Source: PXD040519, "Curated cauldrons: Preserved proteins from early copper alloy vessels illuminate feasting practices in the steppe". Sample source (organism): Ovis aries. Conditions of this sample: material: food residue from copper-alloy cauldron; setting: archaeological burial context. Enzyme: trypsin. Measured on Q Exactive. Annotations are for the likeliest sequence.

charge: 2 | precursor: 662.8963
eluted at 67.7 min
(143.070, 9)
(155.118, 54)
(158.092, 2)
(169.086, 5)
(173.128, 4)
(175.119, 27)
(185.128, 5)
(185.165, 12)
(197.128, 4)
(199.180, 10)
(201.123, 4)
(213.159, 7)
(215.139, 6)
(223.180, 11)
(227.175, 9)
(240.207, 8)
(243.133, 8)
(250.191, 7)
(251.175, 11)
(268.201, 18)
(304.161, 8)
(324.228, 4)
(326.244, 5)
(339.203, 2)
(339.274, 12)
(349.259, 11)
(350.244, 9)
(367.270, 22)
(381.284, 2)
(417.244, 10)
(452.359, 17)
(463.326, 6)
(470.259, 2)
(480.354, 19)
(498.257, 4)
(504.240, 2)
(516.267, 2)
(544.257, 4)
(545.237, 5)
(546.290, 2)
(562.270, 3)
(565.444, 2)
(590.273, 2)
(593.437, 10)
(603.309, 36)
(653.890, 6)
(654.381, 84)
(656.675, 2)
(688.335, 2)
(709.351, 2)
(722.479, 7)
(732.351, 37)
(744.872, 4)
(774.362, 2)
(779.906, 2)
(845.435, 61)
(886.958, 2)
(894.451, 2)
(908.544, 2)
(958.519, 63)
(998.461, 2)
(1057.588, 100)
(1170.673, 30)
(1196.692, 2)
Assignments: y(1) (175.119), y(2) (304.161), y(3) (417.244), y(4) (546.290), y(5) (603.309), y(6) (732.351), y(7) (845.435), y(8) (958.519), y(9) (1057.588), y(10) (1170.673), b(1) (155.118), b(2) (268.201), b(3) (367.270), b(4) (480.354), b(5) (593.437), b(6) (722.479), b(8) (908.544), y(1)-NH3 (158.092), b(2)-H2O (250.191), b(2)-NH3 (251.175), b(3)-H2O (349.259), b(3)-NH3 (350.244), b(4)-NH3 (463.326), a(2) (240.207), a(3) (339.274), a(4) (452.359), a(5) (565.444), parent-H2O^2 (653.890), parent-NH3^2 (654.381), internal LV-CO (185.165), internal IL-CO (199.180), internal LV (213.159), internal LE-CO (215.139), internal IL (227.175), internal LE (243.133), internal LVI (326.244)
Candidates, best first:
#1 [Delta:H(2)C(2)]-KLVILEGELER [90%]
Modifications: an acetaldehyde adduct on the N-terminus
Mass error: +1.4 ppm
Share of listed intensity explained: 89%
Order not shown by the fragments: none